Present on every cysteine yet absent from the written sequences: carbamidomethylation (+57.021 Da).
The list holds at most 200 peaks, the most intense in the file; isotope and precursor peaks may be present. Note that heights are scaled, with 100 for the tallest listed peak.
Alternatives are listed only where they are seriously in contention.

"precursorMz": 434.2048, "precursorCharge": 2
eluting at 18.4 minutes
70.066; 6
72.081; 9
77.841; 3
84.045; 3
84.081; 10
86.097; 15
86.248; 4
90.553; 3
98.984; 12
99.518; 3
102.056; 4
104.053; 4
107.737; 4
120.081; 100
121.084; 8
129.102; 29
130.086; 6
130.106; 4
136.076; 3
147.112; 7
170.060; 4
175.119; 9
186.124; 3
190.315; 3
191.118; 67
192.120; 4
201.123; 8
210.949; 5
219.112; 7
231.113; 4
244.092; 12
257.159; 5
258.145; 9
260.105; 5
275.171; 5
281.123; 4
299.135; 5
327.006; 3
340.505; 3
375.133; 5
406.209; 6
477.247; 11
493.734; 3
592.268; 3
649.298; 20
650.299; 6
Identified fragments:
147.11,y1
275.17,y2
406.21,y3
477.25,y4
592.27,y5
649.30,y6
219.11,b2
129.10,y1-H2O
130.09,y1-NH3
257.16,y2-H2O
258.15,y2-NH3
191.12,a2
244.09,internal GDA
260.11,internal MQ
375.13,internal GDAM
84.05,imm. Q-NH3
84.08,imm. K-NH3
104.05,imm. M
120.08,imm. F
121.08,imm. F isotope
130.11,y1-H2O isotope
192.12,a2 isotope
650.30,y6 isotope
Plausible peptides:
  AFGDAMQK | 0.99
Modified residues: none
Formula: C37H58N10O12S
Precursor error: -0.7 ppm
From protein: Uncharacterized protein (ASPBRDRAFT_119451, A0A1L9USW0)
Neutral mass: 866.395 Da

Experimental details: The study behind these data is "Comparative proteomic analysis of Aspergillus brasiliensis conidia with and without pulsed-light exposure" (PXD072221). Species: Aspergillus brasiliensis CBS 101740. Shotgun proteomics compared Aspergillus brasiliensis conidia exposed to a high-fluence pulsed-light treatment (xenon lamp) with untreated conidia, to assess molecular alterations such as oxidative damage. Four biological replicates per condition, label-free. Sample conditions: strain: CBS 101740; material: conidia; treatment: pulsed light; dose: 1.24 J/cm2. The protease here was trypsin. Which instrument? Q Exactive HF.